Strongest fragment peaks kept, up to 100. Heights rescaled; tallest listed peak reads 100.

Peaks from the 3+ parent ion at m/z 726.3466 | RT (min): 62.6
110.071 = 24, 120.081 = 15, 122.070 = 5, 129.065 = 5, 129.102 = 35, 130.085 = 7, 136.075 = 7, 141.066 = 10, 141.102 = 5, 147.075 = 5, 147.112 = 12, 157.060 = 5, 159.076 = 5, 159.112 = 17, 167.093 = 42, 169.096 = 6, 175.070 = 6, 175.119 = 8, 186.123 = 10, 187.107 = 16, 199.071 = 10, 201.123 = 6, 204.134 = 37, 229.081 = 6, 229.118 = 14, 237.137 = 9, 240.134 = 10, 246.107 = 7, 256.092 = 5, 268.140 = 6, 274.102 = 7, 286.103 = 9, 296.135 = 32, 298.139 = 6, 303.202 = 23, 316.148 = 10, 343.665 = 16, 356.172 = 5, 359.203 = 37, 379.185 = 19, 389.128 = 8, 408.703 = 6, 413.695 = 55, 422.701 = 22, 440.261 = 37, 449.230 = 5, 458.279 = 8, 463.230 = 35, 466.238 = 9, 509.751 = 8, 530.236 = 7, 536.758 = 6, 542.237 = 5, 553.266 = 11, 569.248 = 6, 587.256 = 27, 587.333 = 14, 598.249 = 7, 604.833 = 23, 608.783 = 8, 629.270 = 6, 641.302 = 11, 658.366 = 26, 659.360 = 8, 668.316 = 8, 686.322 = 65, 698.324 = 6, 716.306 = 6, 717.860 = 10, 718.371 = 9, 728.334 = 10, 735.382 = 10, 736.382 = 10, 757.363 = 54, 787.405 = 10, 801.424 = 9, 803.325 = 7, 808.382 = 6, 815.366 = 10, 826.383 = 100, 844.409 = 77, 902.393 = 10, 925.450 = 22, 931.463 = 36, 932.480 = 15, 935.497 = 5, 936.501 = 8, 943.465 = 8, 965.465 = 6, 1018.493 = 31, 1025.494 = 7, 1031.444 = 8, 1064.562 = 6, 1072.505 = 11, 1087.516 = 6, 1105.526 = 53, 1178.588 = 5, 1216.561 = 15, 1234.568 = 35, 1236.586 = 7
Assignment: H(cam)TFSGVASVESSSGEAFHVGK
How sure: 60%
Alternative assignments: (cam)-HTFSGVASVESSSGEAFHVGK 10%
Same sequence; the site is what is uncertain.
Precursor neutral mass: 2176.018 Da
Fragment matches (top candidate):
110.07,H immonium
120.08,F immonium
129.10,y1-H2O
130.09,y1-NH3
141.07,int AS-H2O
147.08,int SS-CO
147.11,y1
157.06,int SS-H2O
159.08,int AS
167.09,a1
175.07,int SS
186.12,y2-H2O
187.11,y2-NH3
201.12,int VE-CO
204.13,y2
229.12,int VE
256.09,int SGE-H2O
268.14,a2
274.10,int SGE
296.14,b2
298.14,int SVE-H2O
303.20,y3
316.15,int SVE
343.67,b6²⁺
356.17,int AFH
379.19,b7²⁺
413.70,b8-H2O²⁺
422.70,b8²⁺
440.26,y4
463.23,b9-H2O²⁺
466.24,y9²⁺
509.75,y10²⁺
530.24,b4
536.76,b10²⁺
553.27,y11²⁺
569.25,b5-H2O
587.26,b5
587.33,y5
608.78,y12-H2O²⁺
658.37,y6
668.32,b6-H2O
686.32,b6
757.36,b7
787.41,y7
826.38,b8-H2O
925.45,b9-H2O
931.46,y9
943.47,b9
1018.49,y10
1072.51,b10
1087.52,y11-H2O
1105.53,y11
1216.56,y12-H2O
1234.57,y12

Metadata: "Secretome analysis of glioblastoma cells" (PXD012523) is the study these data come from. This one is from Homo sapiens. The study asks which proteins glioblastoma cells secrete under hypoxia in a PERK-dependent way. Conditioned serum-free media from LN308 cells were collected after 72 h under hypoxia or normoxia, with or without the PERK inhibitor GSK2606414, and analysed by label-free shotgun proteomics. Sample conditions: strain: LN308 glioblastoma cell line; material: conditioned medium (secretome); medium: serum-free DMEM; extract: ethanol-precipitated proteins, tryptic digest. enzyme=trypsin. Fragmentation: HCD; instrument: Q Exactive.